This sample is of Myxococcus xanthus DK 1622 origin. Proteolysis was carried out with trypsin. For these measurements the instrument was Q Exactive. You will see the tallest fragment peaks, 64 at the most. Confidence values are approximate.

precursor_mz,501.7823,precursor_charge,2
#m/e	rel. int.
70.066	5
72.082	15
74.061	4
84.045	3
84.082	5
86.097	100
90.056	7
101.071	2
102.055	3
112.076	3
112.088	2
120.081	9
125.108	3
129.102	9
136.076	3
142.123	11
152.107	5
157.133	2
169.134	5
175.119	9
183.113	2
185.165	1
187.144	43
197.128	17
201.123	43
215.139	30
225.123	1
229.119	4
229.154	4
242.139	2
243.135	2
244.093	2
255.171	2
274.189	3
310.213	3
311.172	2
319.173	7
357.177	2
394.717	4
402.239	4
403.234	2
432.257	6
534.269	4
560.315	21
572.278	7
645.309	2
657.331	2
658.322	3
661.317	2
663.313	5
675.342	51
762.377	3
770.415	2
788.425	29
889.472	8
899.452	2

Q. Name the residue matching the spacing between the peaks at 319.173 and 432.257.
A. Observed difference: 113.084. Matching residue: leucine or isoleucine (L/I). Residue mass: 113.084.

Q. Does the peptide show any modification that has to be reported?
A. No, none.

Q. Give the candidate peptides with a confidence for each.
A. LTLDGALGSR
Certainty: 0.99

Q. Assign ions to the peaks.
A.
y1	175.119
y3	319.173
y4	432.257
y6	560.315
y7	675.342
y8	788.425
y8 2+	394.717
y9	889.472
b2	215.139
y7-H2O	657.331
y7-NH3	658.322
y8-H2O	770.415
b2-H2O	197.128
b3-H2O	310.213
a2	187.144
int LD-CO	201.123
int LD	229.119
int DGA	244.093
int LDGA	357.177
imm. T	74.061
imm. L/I	86.097
imm. R-NH3	112.088